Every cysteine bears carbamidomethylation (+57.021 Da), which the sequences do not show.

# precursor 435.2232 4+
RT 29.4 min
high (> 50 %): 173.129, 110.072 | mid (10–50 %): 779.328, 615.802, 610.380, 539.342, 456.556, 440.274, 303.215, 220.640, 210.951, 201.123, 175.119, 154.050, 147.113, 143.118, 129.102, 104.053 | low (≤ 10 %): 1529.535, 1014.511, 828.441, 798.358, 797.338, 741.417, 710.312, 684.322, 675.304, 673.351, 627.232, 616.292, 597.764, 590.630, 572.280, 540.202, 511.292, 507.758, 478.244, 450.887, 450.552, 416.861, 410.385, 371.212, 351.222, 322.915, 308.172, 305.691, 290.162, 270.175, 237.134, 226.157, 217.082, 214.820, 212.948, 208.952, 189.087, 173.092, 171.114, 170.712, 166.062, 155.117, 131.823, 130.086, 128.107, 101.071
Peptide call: TVAVHSEADSMAVHKR (confidence 99%)
Modifications: none; Chemical formula: C72H120N24O24S; Share of listed intensity explained: 61%; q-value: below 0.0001; Measured neutral mass: 1736.864 Da; Residues whose order the peaks leave open: T1-V2, A3-V4, A8-D9
Marked peaks:
  175.119 y1
  303.215 y2
  440.274 y3
  220.640 y3++
  539.342 y4
  270.175 y4++
  610.380 y5
  305.691 y5++
  741.417 y6
  371.212 y6++
  828.441 y7
  1014.511 y9
  507.758 y9++
  572.280 y10++
  615.802 y11++
  684.322 y12++
  456.556 y12+++
  201.123 b2
  173.129 a2
  143.118 VA-CO internal
  171.114 VA internal
  189.087 SE-CO internal
  217.082 SE internal
  237.134 VH internal
  308.172 AVH internal
  104.053 immonium M
  110.072 immonium H

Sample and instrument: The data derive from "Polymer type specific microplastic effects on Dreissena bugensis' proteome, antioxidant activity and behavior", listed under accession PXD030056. In terms of species, the sample is from Dreissena rostriformis bugensis. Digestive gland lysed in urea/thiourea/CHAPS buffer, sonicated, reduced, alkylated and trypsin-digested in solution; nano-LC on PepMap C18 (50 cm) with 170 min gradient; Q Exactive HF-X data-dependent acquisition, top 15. Digestion: trypsin. The instrument in this experiment was Q Exactive HF-X.